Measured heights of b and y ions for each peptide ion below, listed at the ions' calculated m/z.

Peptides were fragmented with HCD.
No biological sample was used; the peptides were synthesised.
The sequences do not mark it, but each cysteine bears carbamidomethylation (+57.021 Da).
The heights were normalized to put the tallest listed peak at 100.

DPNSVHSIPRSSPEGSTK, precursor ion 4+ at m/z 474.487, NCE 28
147.1128 9.0 y1
213.0870 6.0 b2
248.1605 1.0 y2
309.6583 2.0 y6^2+
325.6483 3.0 b6^2+
327.1299 1.0 b3
392.2140 15.0 y4
414.1619 2.0 b4
461.5723 12.0 y13^3+
474.7409 100.0 y9^2+
494.5951 5.0 y14^3+
520.9182 2.0 b15^3+
521.2566 4.0 y5
523.2673 34.0 y10^2+
523.6058 18.0 y15^3+
561.6201 58.0 y16^3+
579.8093 4.0 y11^2+
593.9710 22.0 y17^3+
618.3093 2.0 y6
623.3253 24.0 y12^2+
639.3153 2.0 b12^2+
691.8548 10.0 y13^2+
741.3890 4.0 y14^2+

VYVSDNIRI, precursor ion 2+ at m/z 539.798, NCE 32
132.1019 5.0 y1
263.1390 44.0 b2
288.2030 3.0 y2
362.2074 1.0 b3
401.2871 2.0 y3
515.3300 13.0 y4
630.3569 10.0 y5
717.3890 75.0 y6
816.4574 100.0 y7
947.4945 2.0 b8
979.5208 22.0 y8

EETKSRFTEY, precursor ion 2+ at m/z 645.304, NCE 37
182.0812 40.0 y1
259.0925 28.0 b2
311.1237 1.0 y2
366.1878 2.0 b6^2+
439.7220 1.0 b7^2+
465.7376 8.0 y7^2+
490.2458 4.0 b8^2+
516.2615 8.0 y8^2+
554.7671 9.0 b9^2+
715.3409 14.0 y5
731.3682 8.0 b6
802.3730 100.0 y6
878.4366 2.0 b7
930.4680 40.0 y7
979.4843 6.0 b8
1031.5156 60.0 y8
1108.5270 7.0 b9
1160.5582 3.0 y9

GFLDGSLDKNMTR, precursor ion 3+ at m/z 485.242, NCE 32
175.1190 14.0 y1
205.0972 24.0 b2
276.1666 6.0 y2
325.1761 3.0 y5^2+
382.6896 5.0 y6^2+
407.2071 8.0 y3
439.2317 10.0 y7^2+
482.7477 10.0 y8^2+
511.2584 74.0 y9^2+
521.2501 27.0 y4
568.7719 100.0 y10^2+
625.3139 79.0 y11^2+
649.3450 26.0 y5
764.3719 34.0 y6
877.4560 15.0 y7
964.4880 4.0 y8
1021.5095 13.0 y9
1136.5365 3.0 y10

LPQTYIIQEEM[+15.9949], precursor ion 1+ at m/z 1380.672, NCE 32
166.0532 8.0 y1
211.1441 5.0 b2
295.0958 6.0 y2
339.2027 9.0 b3
424.1384 6.0 y3
440.2504 17.0 b4
552.1970 10.0 y4
603.3137 100.0 b5
665.2811 11.0 y5
716.3978 94.0 b6
829.4818 28.0 b7
957.5404 17.0 b8
1086.5830 7.0 b9
1215.6256 6.0 b10

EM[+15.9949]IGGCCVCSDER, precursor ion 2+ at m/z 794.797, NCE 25
175.1190 11.0 y1
277.0853 59.0 b2
304.1616 30.0 y2
390.1693 20.0 b3
419.1885 13.0 y3
447.1908 6.0 b4
506.2205 38.0 y4
543.1941 6.0 y8^2+
571.7048 6.0 y9^2+
600.2155 19.0 y10^2+
656.7576 73.0 y11^2+
664.2429 5.0 b6
666.2512 88.0 y5
730.2753 7.0 y12^2+
765.3196 28.0 y6
824.2736 2.0 b7
923.3420 6.0 b8
925.3502 49.0 y7
1083.3727 3.0 b9
1085.3809 23.0 y8
1142.4023 45.0 y9
1199.4238 100.0 y10
1285.4316 4.0 b11
1312.5078 43.0 y11
1414.4742 1.0 b12

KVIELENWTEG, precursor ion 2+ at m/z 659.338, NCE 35
205.0819 66.6 y2
228.1707 33.3 b2
306.1296 83.3 y3
341.2547 83.3 b3
470.2973 50.0 b4
492.2089 11.1 y4
506.7767 11.1 b8^2+
557.3006 5.6 b9^2+
583.3813 72.2 b5
712.4240 66.6 b6
826.4669 100.0 b7
1012.5462 44.4 b8
1113.5939 22.2 b9